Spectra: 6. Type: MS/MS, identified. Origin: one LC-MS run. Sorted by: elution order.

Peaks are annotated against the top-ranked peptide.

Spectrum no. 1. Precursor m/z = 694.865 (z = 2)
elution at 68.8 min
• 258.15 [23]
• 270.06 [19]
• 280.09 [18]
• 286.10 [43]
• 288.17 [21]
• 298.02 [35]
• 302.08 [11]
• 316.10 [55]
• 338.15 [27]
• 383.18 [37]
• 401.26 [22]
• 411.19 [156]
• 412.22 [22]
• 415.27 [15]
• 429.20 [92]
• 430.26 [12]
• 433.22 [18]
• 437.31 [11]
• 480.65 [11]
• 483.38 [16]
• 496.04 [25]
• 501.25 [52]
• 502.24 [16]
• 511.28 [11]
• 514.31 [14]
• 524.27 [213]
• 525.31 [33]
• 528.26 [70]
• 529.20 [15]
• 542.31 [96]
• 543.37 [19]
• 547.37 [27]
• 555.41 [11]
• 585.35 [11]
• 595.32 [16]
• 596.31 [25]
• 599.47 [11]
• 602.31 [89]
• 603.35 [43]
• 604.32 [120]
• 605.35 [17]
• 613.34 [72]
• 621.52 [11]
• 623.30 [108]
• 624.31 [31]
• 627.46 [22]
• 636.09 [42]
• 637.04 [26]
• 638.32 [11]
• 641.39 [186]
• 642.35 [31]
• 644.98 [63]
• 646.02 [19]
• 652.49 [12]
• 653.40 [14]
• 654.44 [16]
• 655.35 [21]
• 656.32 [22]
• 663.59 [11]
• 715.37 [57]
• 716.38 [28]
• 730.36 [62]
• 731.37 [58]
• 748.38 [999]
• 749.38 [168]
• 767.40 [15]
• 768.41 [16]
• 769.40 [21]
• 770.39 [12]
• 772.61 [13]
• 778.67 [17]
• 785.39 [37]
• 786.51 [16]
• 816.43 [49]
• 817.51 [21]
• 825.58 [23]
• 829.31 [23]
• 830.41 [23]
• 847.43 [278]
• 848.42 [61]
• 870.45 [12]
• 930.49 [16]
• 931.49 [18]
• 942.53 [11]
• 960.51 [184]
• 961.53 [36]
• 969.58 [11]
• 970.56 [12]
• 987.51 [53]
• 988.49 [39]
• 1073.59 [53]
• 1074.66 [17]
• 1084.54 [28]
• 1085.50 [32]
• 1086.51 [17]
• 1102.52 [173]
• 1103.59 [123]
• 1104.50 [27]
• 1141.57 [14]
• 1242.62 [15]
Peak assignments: 748.38 -> y8; 847.43 -> y9; 524.27 -> b4-H2O; 641.39 -> b5; 960.51 -> y10; 749.38 -> y8 isotope; 411.19 -> b3-H2O; 604.32 -> y6; 623.30 -> b5-H2O; 542.31 -> b4; 429.20 -> b3; 613.34 -> a5; 730.36 -> y8-H2O; 848.42 -> y9 isotope; 316.10 -> b2; 1073.59 -> y11; 785.39 -> b7; 961.53 -> y10 isotope; 642.35 -> b5 isotope; 547.37 -> y5; 401.26 -> a3; 288.17 -> a2; 543.37 -> b4 isotope; 605.35 -> y6 isotope; 1074.66 -> y11 isotope; 786.51 -> b7 isotope; 430.26 -> b3 isotope
Possible peptides:
* EWILVGSGNNATK (99%)
Mods: none
Organism: Mesomycoplasma hyopneumoniae

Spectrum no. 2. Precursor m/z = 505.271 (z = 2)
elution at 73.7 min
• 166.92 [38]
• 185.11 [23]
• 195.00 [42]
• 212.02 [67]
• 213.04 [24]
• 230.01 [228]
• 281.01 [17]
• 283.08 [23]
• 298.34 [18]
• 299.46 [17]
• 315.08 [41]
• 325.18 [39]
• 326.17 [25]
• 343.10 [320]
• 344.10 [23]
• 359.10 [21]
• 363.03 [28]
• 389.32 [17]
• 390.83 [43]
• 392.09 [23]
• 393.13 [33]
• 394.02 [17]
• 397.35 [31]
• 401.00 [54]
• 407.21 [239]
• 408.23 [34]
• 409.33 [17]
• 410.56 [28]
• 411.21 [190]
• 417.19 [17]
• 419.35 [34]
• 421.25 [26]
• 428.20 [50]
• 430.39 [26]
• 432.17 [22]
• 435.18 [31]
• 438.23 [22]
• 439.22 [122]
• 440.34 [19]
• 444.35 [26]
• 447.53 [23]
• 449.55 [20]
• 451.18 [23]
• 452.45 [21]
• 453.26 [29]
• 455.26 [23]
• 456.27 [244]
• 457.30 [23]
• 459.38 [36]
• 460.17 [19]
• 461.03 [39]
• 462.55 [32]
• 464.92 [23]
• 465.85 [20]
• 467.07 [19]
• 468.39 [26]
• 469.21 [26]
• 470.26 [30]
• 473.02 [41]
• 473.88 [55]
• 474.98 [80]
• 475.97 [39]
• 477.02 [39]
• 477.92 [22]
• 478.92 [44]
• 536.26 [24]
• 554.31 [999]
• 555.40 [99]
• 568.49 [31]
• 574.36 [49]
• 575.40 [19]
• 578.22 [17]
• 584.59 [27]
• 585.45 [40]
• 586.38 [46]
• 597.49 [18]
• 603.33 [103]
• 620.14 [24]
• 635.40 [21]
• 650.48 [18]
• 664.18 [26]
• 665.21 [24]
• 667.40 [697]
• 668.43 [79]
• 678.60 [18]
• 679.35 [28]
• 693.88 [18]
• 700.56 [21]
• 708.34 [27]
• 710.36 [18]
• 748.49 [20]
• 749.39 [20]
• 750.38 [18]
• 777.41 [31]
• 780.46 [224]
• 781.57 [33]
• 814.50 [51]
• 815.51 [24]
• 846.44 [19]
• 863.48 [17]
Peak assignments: 554.31 -> y4; 667.40 -> y5; 343.10 -> b3; 456.27 -> b4; 407.21 -> y3; 230.01 -> b2; 780.46 -> y6; 439.22 -> b4-NH3; 603.33 -> b5; 555.40 -> y4 isotope; 668.43 -> y5 isotope; 212.02 -> b2-H2O; 586.38 -> b5-NH3; 325.18 -> b3-H2O; 408.23 -> y3 isotope; 781.57 -> y6 isotope; 457.30 -> b4 isotope; 438.23 -> b4-H2O; 440.34 -> b4-NH3 isotope
Possible peptides:
* DNLIFPYK (99%)
Mods: none
Organism: Mesomycoplasma hyopneumoniae

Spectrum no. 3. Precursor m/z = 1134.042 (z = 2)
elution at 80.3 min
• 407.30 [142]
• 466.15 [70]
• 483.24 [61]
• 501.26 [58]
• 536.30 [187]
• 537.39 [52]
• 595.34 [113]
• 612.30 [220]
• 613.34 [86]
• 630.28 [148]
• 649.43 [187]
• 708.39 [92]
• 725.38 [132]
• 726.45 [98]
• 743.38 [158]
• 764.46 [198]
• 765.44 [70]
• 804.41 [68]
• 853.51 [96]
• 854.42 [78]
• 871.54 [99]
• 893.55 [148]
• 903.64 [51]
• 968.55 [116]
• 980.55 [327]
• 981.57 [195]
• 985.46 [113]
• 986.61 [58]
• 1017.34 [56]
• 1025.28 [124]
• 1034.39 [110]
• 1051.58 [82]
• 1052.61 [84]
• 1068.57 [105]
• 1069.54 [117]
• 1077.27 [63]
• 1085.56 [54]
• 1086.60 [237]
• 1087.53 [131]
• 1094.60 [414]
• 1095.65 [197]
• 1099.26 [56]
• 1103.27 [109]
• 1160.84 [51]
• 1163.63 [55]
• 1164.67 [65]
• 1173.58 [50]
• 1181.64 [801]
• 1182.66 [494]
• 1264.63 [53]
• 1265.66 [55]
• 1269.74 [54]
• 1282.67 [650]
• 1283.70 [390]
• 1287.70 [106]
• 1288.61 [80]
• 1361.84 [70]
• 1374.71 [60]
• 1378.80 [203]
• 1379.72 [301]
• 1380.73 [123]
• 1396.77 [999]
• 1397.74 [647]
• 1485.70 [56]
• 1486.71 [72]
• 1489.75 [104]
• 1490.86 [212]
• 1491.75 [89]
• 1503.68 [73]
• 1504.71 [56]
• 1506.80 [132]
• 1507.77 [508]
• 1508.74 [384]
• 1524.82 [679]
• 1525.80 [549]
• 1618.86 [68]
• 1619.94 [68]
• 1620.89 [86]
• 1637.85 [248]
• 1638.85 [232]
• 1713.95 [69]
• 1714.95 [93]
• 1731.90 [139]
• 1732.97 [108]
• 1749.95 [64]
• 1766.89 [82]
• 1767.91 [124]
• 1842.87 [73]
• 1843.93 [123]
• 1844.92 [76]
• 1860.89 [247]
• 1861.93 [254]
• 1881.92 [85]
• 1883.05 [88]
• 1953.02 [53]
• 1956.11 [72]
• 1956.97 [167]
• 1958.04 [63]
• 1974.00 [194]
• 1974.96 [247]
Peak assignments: 1396.77 -> y12; 1181.64 -> y10; 1524.82 -> y13; 1282.67 -> y11; 1397.74 -> y12 isotope; 1525.80 -> y13 isotope; 1507.77 -> y13-NH3; 1182.66 -> y10 isotope; 1094.60 -> y9; 1283.70 -> y11 isotope; 1508.74 -> y13-NH3 isotope; 980.55 -> y8; 1379.72 -> y12-NH3; 1861.93 -> b17 isotope; 1637.85 -> y14; 1974.96 -> b18 isotope; 1860.89 -> b17; 1086.60 -> b10; 1638.85 -> y14 isotope; 612.30 -> b6-H2O; 1378.80 -> y12-H2O; 764.46 -> y6; 1095.65 -> y9 isotope; 981.57 -> y8 isotope; 1974.00 -> b18; 536.30 -> y4; 649.43 -> y5; 1956.97 -> b18-NH3; 743.38 -> b7; 630.28 -> b6; 893.55 -> y7; 407.30 -> y3; 1731.90 -> b16; 725.38 -> b7-H2O; 1506.80 -> y13-H2O; 1087.53 -> b10 isotope; 1380.73 -> y12-NH3 isotope; 1843.93 -> b17-NH3; 1069.54 -> b10-NH3; 968.55 -> b9-NH3; 985.46 -> b9; 1732.97 -> b16 isotope; 1287.70 -> b12; 1068.57 -> b10-H2O; 871.54 -> b8; 853.51 -> b8-H2O; 1883.05 -> y16 isotope; 1620.89 -> y14-NH3; 1881.92 -> y16; 1766.89 -> y15; 1288.61 -> b12 isotope; 1844.92 -> b17-NH3 isotope; 1842.87 -> b17-H2O; 1503.68 -> b14; 1486.71 -> b14-NH3; 765.44 -> y6 isotope; 1713.95 -> b16-H2O; 1618.86 -> b15; 1164.67 -> y10-NH3; 1749.95 -> y15-NH3; 1958.04 -> b18-NH3 isotope; 483.24 -> b5-H2O; 1374.71 -> b13; 501.26 -> b5; 986.61 -> b9 isotope; 1485.70 -> b14-H2O; 1504.71 -> b14 isotope; 1163.63 -> y10-H2O; 1265.66 -> y11-NH3; 1269.74 -> b12-H2O; 1953.02 -> y17; 1264.63 -> y11-H2O; 537.39 -> y4 isotope; 1173.58 -> b11
Possible peptides:
* SINADEIQNTSNSEDLEIFK (99%)
Mods: none
Organism: Mesomycoplasma hyopneumoniae

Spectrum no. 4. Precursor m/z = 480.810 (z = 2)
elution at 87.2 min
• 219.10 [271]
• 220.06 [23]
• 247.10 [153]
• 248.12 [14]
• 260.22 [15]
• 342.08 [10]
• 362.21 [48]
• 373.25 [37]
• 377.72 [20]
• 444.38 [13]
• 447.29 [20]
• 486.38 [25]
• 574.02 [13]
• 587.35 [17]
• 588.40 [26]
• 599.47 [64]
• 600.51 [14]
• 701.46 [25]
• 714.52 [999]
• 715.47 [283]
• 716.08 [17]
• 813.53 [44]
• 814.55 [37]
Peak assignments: 714.52 -> y6; 715.47 -> y6 isotope; 219.10 -> a2; 247.10 -> b2; 599.47 -> y5; 362.21 -> b3; 813.53 -> y7; 373.25 -> y3; 814.55 -> b7; 588.40 -> b5; 701.46 -> b6; 486.38 -> y4; 447.29 -> a4; 260.22 -> y2; 600.51 -> y5 isotope
Possible peptides:
* FVDLIIIK (99%)
Mods: none
Organism: Mesomycoplasma hyopneumoniae

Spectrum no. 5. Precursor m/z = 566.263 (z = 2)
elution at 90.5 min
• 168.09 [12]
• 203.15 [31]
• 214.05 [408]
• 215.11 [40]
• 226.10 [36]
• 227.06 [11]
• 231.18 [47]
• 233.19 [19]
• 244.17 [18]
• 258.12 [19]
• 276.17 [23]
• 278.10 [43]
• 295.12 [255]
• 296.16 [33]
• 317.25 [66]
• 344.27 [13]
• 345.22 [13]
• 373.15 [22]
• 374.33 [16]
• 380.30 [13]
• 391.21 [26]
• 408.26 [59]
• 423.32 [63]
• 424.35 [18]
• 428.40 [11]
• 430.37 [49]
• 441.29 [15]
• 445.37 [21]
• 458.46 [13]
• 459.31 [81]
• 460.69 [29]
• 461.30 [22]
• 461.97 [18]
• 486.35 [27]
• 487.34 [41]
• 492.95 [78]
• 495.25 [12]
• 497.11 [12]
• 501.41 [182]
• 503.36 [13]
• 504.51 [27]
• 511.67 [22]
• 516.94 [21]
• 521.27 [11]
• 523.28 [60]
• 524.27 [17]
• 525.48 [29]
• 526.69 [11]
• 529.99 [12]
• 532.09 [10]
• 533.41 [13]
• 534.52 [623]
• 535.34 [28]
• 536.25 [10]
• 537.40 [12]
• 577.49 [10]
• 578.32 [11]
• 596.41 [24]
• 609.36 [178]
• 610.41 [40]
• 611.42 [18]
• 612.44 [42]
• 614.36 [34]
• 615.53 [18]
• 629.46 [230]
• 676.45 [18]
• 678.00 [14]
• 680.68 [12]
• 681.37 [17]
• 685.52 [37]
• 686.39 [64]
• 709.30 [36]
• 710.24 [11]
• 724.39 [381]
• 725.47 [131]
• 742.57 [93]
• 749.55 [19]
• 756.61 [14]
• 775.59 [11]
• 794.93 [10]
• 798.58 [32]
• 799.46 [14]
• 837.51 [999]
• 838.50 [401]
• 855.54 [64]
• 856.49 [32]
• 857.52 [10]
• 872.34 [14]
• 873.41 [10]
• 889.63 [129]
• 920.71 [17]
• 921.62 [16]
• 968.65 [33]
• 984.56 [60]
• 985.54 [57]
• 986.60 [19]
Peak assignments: 837.51 -> y6; 838.50 -> y6 isotope; 724.39 -> y5; 295.12 -> b2; 609.36 -> y4; 725.47 -> y5 isotope; 423.32 -> y3; 984.56 -> y7; 523.28 -> b4; 408.26 -> b3; 610.41 -> y4 isotope; 709.30 -> b5; 276.17 -> y2; 424.35 -> y3 isotope; 524.27 -> b4 isotope; 710.24 -> b5 isotope
Possible peptides:
* FM[+15.9949]IDWFEK (99%)
Mods: oxidation on M2
Organism: Mesomycoplasma hyopneumoniae

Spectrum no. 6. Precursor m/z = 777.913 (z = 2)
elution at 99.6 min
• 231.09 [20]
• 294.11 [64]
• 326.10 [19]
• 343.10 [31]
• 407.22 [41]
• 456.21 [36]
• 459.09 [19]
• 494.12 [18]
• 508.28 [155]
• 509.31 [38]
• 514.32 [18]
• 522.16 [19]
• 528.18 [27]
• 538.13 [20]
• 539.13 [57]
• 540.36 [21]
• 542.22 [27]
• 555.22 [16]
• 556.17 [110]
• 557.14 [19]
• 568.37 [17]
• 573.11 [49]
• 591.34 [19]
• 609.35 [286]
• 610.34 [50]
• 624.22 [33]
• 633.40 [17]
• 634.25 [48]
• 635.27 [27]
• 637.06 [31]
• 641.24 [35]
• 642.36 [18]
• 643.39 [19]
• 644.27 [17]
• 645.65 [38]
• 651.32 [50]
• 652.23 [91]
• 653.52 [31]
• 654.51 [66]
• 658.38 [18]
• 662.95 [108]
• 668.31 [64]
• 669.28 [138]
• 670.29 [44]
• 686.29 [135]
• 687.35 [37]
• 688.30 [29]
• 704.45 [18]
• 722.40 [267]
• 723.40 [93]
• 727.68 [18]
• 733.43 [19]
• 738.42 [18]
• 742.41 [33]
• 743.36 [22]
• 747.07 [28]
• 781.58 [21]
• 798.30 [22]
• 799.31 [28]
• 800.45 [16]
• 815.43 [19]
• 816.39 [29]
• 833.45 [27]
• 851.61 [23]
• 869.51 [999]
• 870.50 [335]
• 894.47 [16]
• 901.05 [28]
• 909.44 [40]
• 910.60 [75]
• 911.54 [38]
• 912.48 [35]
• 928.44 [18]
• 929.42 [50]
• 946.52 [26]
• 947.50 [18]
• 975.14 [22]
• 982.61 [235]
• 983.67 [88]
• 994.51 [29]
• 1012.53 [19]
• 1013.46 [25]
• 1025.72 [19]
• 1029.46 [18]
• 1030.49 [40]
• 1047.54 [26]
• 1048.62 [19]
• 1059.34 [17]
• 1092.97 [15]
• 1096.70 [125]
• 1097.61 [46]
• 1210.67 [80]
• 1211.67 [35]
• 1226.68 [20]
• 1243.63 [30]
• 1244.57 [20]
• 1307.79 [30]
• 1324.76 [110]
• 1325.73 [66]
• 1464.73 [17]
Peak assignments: 869.51 -> y7; 870.50 -> y7 isotope; 609.35 -> y5; 722.40 -> y6; 982.61 -> y8; 508.28 -> y4; 669.28 -> b6-NH3; 686.29 -> b6; 1096.70 -> y9; 1324.76 -> y11; 556.17 -> b5-NH3; 662.95 -> y11(2+); 723.40 -> y6 isotope; 983.67 -> y8 isotope; 1210.67 -> y10; 1325.73 -> y11 isotope; 294.11 -> y2; 668.31 -> b6-H2O; 610.34 -> y5 isotope; 929.42 -> b8-NH3; 573.11 -> b5; 1097.61 -> y9 isotope; 670.29 -> b6-NH3 isotope; 407.22 -> y3; 1030.49 -> b9-NH3; 509.31 -> y4 isotope; 687.35 -> b6 isotope; 1211.67 -> y10 isotope; 1243.63 -> b11-H2O; 816.39 -> b7-NH3; 833.45 -> b7; 946.52 -> b8; 1047.54 -> b9; 231.09 -> b2; 1048.62 -> b9 isotope; 557.14 -> b5-NH3 isotope; 947.50 -> b8 isotope
Possible peptides:
* TENNNIFLTTIFK (99%)
Mods: none

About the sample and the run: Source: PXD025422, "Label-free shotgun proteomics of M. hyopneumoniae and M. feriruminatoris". Species in the dataset: Mesomycoplasma hyopneumoniae 232 and Mycoplasma feriruminatoris. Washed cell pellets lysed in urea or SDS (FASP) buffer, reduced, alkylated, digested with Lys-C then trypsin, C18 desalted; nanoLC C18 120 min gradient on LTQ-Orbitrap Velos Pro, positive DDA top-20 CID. Sample conditions: strain: 232; material: cells; medium: Hayflick medium without glucose with 0.5% sodium pyruvate; time: 48 h growth. The proteins were cleaved with trypsin. Instrument and fragmentation method: LTQ Orbitrap Velos, CID. Expect fragment mass errors of up to 0.5 m/z.